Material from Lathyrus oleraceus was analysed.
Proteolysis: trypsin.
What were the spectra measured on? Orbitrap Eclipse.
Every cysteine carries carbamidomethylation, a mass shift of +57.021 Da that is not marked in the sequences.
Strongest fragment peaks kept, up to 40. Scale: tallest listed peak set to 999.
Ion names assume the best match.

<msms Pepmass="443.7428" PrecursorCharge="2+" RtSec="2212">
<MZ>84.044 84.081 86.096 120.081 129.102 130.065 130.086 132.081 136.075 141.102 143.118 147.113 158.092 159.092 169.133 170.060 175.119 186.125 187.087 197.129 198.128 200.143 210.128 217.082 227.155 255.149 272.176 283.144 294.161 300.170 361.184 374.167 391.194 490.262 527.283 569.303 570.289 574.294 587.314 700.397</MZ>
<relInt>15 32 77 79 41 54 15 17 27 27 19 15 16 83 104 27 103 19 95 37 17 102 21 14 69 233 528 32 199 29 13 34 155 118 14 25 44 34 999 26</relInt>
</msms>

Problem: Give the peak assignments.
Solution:
- 175.119: y1
- 391.194: y3
- 490.262: y4
- 587.314: y5
- 294.161: y5²⁺
- 700.397: y6
- 300.170: b2
- 158.092: y1-NH3
- 374.167: y3-NH3
- 569.303: y5-H2O
- 570.289: y5-NH3
- 272.176: a2
- 169.133: internal PV-CO
- 197.129: internal PV
- 217.082: internal SE
- 84.044: imm. E-H2O
- 86.096: imm. L/I
- 159.092: imm. W

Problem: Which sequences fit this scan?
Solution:
#1 WIPVSER (0.99)